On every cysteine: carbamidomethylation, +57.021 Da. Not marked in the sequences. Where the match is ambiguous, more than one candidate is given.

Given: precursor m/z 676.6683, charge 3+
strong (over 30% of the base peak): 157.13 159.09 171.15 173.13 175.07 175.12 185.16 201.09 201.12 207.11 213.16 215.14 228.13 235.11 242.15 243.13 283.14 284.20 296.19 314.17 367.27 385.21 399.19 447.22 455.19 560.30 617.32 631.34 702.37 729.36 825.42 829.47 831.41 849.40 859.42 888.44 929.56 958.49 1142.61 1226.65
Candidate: LEAAVAEAEQQGEAALNDAK
Match probability: 80%
Competing matches: LEGAIAEAEQQGEAALNDAK (10%)
Identified fragments under the best match: y4 = 447.22, y5 +L = 560.30, y6 +A = 631.34, y7 +A = 702.37, y8 +E = 831.41, y9 +G = 888.44, b2 +LE = 243.13, b3 +A = 314.17, b4 +A = 385.21, y2-17 = 201.12, y17-17(2+) = 849.40, a2 = 215.14, internal AAV = 242.15

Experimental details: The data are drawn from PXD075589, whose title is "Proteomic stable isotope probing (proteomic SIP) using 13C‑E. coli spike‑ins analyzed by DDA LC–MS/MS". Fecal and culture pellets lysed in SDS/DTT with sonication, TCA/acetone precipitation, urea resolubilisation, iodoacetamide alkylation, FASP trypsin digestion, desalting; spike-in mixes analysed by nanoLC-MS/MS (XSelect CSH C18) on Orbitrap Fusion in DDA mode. Sample details: organism: mouse gut microbiome with Escherichia coli spike-in; material: feces peptides spiked with E. coli peptides; treatment: 13C-labeled E. coli peptide spike-in; dose: 50 atom% 13C. The digest was prepared with trypsin. Data were collected with HCD fragmentation on Orbitrap Fusion.